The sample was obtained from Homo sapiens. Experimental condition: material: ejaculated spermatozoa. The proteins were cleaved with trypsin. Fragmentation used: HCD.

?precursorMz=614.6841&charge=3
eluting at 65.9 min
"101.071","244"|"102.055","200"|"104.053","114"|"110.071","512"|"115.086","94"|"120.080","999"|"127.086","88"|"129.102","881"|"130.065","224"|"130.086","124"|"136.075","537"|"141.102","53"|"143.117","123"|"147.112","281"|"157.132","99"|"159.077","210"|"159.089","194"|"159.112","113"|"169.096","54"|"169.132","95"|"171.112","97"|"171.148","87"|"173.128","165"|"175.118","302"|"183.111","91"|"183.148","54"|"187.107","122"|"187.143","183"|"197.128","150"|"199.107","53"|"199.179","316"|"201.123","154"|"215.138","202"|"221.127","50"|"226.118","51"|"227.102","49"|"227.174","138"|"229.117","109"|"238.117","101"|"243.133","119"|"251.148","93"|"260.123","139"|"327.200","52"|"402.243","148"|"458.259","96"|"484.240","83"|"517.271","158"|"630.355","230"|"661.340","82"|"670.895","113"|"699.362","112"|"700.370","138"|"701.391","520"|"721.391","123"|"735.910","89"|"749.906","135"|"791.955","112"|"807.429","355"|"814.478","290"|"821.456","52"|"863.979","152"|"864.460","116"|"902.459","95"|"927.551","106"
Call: TGTLELGDKLLAIDNIR (prob. 99%)
Error: +2.5 ppm
Bonds covered: 10 of 16
Protein match: Glutamate receptor-interacting protein 1 (GRIP1, Q9Y3R0)
Organism: Homo sapiens
Residues whose order the peaks leave open: T1-G2, L4-E5, L6-K9, N15-I16
Fragment ions: 102.055 [imm. E] | 159.077 [b2] | 175.118 [y1] | 260.123 [b3] | 402.243 [y3] | 484.240 [b5-H2O] | 517.271 [y4] | 630.355 [y5] | 670.895 [y12^2] | 701.391 [y6] | 791.955 [y14^2] | 814.478 [y7] | 927.551 [y8]